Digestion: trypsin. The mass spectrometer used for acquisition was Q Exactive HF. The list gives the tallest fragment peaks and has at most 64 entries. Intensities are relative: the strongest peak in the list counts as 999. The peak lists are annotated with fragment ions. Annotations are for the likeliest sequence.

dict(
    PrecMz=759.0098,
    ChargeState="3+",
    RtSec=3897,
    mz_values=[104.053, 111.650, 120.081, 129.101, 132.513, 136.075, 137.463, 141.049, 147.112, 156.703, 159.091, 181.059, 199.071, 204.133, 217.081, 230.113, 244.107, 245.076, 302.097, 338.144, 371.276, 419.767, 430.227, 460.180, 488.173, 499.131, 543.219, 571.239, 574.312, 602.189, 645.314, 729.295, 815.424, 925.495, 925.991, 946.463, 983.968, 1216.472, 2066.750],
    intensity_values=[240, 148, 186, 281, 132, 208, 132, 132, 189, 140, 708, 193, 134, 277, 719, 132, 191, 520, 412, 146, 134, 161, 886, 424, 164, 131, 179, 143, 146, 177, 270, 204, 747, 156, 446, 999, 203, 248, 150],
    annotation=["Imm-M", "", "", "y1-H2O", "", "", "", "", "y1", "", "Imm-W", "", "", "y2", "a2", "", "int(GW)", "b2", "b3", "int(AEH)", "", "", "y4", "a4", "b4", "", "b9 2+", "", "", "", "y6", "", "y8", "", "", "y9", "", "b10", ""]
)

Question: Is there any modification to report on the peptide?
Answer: Yes, the following: oxidation on M9.

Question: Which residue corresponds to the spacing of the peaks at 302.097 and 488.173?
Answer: Gap of 186.076 observed, consistent with residue mass 186.079 for tryptophan (W).

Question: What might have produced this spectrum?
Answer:
* DEGWLAEHM(ox)MIMGLTNPEGK (85%)
* DEGWLAEHMM(ox)IMGLTNPEGK (10%)
Same sequence; the site is what is uncertain.

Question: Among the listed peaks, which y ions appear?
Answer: y1, y2, y4, y6, y8 and y9.

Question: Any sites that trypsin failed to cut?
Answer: Zero.